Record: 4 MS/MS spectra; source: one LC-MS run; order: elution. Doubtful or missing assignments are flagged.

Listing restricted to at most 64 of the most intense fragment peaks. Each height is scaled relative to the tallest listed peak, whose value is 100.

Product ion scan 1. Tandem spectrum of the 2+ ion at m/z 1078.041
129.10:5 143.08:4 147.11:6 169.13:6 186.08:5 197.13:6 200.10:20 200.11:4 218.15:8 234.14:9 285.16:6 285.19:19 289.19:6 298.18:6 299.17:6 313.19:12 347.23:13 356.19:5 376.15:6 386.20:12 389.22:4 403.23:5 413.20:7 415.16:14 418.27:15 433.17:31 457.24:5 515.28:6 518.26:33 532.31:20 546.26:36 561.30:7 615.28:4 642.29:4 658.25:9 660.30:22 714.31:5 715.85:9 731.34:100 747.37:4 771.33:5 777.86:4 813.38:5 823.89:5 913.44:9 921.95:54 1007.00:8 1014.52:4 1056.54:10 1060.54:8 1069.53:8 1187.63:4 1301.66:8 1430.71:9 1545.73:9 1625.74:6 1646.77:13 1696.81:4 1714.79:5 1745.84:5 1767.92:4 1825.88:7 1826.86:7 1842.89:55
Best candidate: (carb)-VGIPVTDENGNRLGESANAAK (99%)
Chemical formula: C88H147N29O34 | Backbone bonds with an ion: 14 of 20 | Residues the ladder does not order: N9-L13, G14-E15, S16-A17
Explained peaks: 143.08 b1 | 147.11 y1 | 200.10 b2 | 218.15 y2 | 285.19 a3 | 289.19 y3 | 298.18 internal-PVT | 313.19 b3 | 386.20 y4-NH3 | 403.23 y4 | 413.20 internal-PVTD | 457.24 y5-NH3 | 561.30 y6 | 715.85 y14++ | 747.37 y8 | 823.89 y16++ | 913.44 y18-NH3++ | 921.95 y18++ | 1007.00 y20++ | 1069.53 precursor-NH3++ | 1301.66 y13 | 1430.71 y14 | 1545.73 y15 | 1646.77 y16 | 1745.84 y17 | 1825.88 y18-NH3 | 1842.89 y18

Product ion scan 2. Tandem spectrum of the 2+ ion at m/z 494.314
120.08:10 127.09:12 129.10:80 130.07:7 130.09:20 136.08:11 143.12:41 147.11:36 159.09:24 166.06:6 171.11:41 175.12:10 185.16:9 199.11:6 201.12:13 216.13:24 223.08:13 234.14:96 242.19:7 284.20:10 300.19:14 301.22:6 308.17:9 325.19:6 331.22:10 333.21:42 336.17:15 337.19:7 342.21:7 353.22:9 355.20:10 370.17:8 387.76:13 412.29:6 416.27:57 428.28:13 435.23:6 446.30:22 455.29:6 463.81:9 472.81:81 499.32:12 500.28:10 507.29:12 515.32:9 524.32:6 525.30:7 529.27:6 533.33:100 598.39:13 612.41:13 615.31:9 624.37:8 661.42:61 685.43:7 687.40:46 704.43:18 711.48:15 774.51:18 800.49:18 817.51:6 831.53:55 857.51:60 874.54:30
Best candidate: (carb)-LGIKSLVSK (50%); (carb)-LGLKSLVSK (50%)
The sequence fits with Ile and with Leu.
Explained peaks (top candidate): 129.10 a1 | 130.09 y1-NH3 | 143.12 internal-GI-CO | 147.11 y1 | 171.11 internal-GI | 201.12 internal-SL | 216.13 y2-H2O | 234.14 y2 | 242.19 internal-IK | 300.19 internal-SLV | 331.22 y6++ | 333.21 y3 | 387.76 y7++ | 416.27 y8++ | 428.28 y4-H2O | 446.30 y4 | 455.29 b4 | 515.32 y5-H2O | 524.32 b5-H2O | 525.30 b5-NH3 | 533.33 y5 | 661.42 y6 | 774.51 y7 | 831.53 y8

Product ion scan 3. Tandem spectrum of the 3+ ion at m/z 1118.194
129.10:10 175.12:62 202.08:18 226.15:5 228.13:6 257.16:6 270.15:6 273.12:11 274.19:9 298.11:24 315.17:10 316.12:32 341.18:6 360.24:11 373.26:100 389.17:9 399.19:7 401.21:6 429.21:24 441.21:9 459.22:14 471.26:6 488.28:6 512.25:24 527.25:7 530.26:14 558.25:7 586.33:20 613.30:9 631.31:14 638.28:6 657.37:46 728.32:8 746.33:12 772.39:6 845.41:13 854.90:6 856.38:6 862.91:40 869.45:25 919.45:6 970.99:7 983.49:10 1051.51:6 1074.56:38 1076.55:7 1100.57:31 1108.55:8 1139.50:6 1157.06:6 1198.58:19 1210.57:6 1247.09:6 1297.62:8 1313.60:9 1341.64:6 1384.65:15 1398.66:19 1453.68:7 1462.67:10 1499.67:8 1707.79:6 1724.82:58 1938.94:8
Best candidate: (carb)-ASNLENSTYDLYTIPKDADSQNPDAPEGKR (99%)
Chemical formula: C141H218N40O55 | Backbone bonds with an ion: 21 of 29 | Residues the ladder does not order: A1-S2, N6-S7, Y9-L11, P15-K16, S20-Q21, P26-E27, G28-K29
Explained peaks: 175.12 y1 | 202.08 b2 | 226.15 internal-PK | 228.13 internal-NL | 298.11 b3-H2O | 315.17 internal-SNL | 316.12 b3 | 341.18 internal-PKD | 360.24 y3 | 401.21 a4 | 429.21 b4 | 527.25 internal-PKDAD | 558.25 b5 | 586.33 y5 | 657.37 y6 | 772.39 y7 | 862.91 y16++ | 869.45 y8 | 919.45 y17++ | 983.49 y9 | 1051.51 y19++ | 1157.06 y21-NH3++ | 1198.58 y11 | 1247.09 y22++ | 1297.62 y23++ | 1313.60 y12 | 1384.65 y13 | 1453.68 y26-H2O++ | 1462.67 y26++ | 1499.67 y14 | 1707.79 b15-H2O | 1724.82 y16 | 1938.94 y18

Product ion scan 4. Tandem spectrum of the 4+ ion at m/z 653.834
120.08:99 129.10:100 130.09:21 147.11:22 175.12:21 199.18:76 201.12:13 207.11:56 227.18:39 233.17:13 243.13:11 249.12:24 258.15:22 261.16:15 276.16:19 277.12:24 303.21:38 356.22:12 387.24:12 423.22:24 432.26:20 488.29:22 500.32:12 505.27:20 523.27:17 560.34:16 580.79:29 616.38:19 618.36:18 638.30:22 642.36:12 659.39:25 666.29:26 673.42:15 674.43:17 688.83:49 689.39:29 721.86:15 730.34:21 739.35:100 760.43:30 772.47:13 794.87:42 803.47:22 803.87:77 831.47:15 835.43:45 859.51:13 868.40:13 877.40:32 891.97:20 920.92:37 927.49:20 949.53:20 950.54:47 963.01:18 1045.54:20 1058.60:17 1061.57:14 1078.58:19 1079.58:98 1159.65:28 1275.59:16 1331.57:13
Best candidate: (carb)-KLFIGGLSFETTDDSLREHFEK (99%)
Chemical formula: C117H178N30O38 | Backbone bonds with an ion: 13 of 21 | Residues the ladder does not order: K1-F3, I4-G6, S15-H19
Explained peaks: 120.08 imm(F) | 129.10 y1-H2O | 130.09 y1-NH3 | 147.11 y1 | 201.12 internal-LS | 233.17 internal-LF-CO | 249.12 internal-FE-CO | 258.15 y2-H2O | 261.16 internal-LF | 276.16 y2 | 277.12 internal-FE | 423.22 y3 | 432.26 b3 | 523.27 y8++ | 580.79 y9++ | 638.30 y10++ | 642.36 b6-NH3 | 659.39 b6 | 688.83 y11++ | 730.34 y12-H2O++ | 739.35 y12++ | 772.47 b7 | 794.87 y13-H2O++ | 803.87 y13++ | 859.51 b8 | 868.40 y14-H2O++ | 877.40 y14++ | 920.92 y15++ | 1045.54 y8 | 1275.59 y10
Likely interfering peptide: VKDLESLFHRSEVELAAALSDKR (4+), giving 175.12 y1 | 303.21 y2 | 505.27 y4 | 618.36 y5 | 689.39 y6 | 760.43 y7 | 831.47 y8

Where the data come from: Organism(s): Homo sapiens. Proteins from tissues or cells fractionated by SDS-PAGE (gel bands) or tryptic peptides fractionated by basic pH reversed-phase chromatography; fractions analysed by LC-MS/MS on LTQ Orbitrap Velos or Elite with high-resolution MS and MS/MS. Experimental condition: clinical group: histologically normal; time: adult; material: natural killer cells; extract: basic reversed-phase peptide fractionation; method: basic reversed-phase fractionation, LTQ Orbitrap Elite; fraction: 24. Digestion: trypsin. The method of fragmentation was HCD.